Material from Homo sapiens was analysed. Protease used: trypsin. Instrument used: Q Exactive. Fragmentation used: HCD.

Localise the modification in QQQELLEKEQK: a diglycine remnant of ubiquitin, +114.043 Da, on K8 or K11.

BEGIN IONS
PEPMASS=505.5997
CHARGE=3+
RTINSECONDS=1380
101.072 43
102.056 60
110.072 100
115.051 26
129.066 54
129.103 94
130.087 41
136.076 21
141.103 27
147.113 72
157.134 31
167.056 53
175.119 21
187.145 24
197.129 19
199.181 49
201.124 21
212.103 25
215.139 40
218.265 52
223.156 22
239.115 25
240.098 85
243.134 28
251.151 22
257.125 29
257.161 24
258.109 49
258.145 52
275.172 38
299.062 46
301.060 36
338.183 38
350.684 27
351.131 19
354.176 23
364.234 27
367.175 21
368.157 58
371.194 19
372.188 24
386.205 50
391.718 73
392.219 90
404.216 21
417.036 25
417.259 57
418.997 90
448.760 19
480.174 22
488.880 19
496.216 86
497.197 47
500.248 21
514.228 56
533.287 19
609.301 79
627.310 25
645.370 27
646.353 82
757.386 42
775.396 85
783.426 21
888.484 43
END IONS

y1 at 147.113, y2 at 275.172 and y3 at 404.216 can be matched with the modification on K8, but not with it on K11. The site of modification is K8; the peptide is QQQELLEK(gg)EQK.

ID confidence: confident, 99%
Fragment ions: [(101.072, "a1"), (102.056, "imm E"), (129.103, "y1-18"), (130.087, "y1-17"), (147.113, "y1"), (215.139, "internal EL-28"), (239.115, "b2-18"), (240.098, "b2-17"), (243.134, "internal EL"), (257.125, "b2"), (257.161, "y2-18"), (258.109, "internal QE"), (258.145, "y2-17"), (275.172, "y2"), (354.176, "internal EK(gg)-18"), (367.175, "b3-18"), (368.157, "b3-17"), (371.194, "internal QEL"), (372.188, "internal EK(gg)"), (386.205, "y3-18"), (404.216, "y3"), (496.216, "b4-18"), (497.197, "b4-17"), (500.248, "internal K(gg)EQ"), (514.228, "b4"), (609.301, "b5-18"), (627.310, "b5"), (646.353, "y4"), (757.386, "y5-18"), (775.396, "y5"), (888.484, "y6")]